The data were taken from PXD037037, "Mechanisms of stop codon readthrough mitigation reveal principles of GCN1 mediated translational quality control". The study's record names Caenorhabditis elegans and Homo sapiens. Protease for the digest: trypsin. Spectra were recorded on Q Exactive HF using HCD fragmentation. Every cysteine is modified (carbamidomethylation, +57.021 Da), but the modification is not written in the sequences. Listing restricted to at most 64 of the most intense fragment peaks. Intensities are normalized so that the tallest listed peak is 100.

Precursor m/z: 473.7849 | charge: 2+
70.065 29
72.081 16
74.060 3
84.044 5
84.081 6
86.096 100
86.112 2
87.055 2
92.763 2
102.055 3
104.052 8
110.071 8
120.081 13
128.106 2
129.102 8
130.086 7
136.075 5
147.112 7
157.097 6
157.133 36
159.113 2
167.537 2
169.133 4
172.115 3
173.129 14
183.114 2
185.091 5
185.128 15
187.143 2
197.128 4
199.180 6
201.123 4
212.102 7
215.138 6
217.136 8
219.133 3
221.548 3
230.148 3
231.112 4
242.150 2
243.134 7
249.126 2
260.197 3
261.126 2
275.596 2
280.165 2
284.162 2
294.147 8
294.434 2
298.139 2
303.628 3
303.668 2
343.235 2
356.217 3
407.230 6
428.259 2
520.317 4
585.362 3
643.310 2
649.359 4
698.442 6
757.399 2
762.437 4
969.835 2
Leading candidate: ALLEIIM[Oxidation]K (confident)
Modifications: oxidation on M7
Theoretical neutral mass: 945.5569 Da
Cleavages seen: 6 of 7
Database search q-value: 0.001
Protein: DnaJ homolog subfamily B member 14 (DNAJB14, Q8TBM8)
Organism: Homo sapiens
Measured neutral mass: 945.555 Da
Peaks accounted for:
imm(E-H2O) 84.04
imm(K-NH3) 84.08
imm(L/I) 86.10
imm(E) 102.06
imm(M) 104.05
y1-H2O 129.10
y1-NH3 130.09
y1 147.11
a2 157.13
b2 185.13
internal LE-CO 215.14
y2-CH4SO 230.15
internal LE 243.13
internal IM[Oxidation] 261.13
y2 294.15
y3-CH4SO 343.24
internal LLE 356.22
y3 407.23
y4 520.32
y5-CH4SO 585.36
y5 649.36
y6-CH4SO 698.44
y6 762.44